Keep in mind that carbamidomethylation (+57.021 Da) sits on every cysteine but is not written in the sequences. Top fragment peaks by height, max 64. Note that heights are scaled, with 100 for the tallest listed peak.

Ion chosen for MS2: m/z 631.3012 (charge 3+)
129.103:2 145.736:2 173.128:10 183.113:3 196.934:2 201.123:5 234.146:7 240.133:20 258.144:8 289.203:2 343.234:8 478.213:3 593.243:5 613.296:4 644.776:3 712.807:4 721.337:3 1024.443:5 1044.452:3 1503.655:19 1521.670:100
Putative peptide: VTGLPGQNTTSDKN(+0.98)EDSK [98%]
PTMs: deamidation on N14
Chemical formula: C76H126N22O34
Calculated mass: 1890.8807 Da
Precursor mass error: +0.6 ppm
Bond coverage: 9 of 17
Source protein: RNA-binding protein NOB1 (LOC113493801, A0A7E5VH95)
Neutral mass: 1890.882 Da
Order taken from the database: V1-T2, G6-T9, T10-D12, E15-D16, S17-K18
Ions assigned: y1-H2O = 129.103 | a2 = 173.128 | b2-H2O = 183.113 | b2 = 201.123 | y2 = 234.146 | b3-H2O = 240.133 | b3 = 258.144 | y4 = 478.213 | y5 = 593.243 | y13²⁺ = 712.807 | y6 = 721.337 | y9 = 1024.443 | y14-H2O = 1503.655 | y14 = 1521.670

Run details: The study's record names Spodoptera frugiperda and Trichoplusia ni. Experimental condition: strain: High Five; material: cells; extract: tryptic peptides, high pH reversed-phase prefractionated; method: MaxQuant Andromeda peak list, HCD FTMS. The proteins had been digested by trypsin. The software merged each recognised isotope cluster into one peak at charge 1.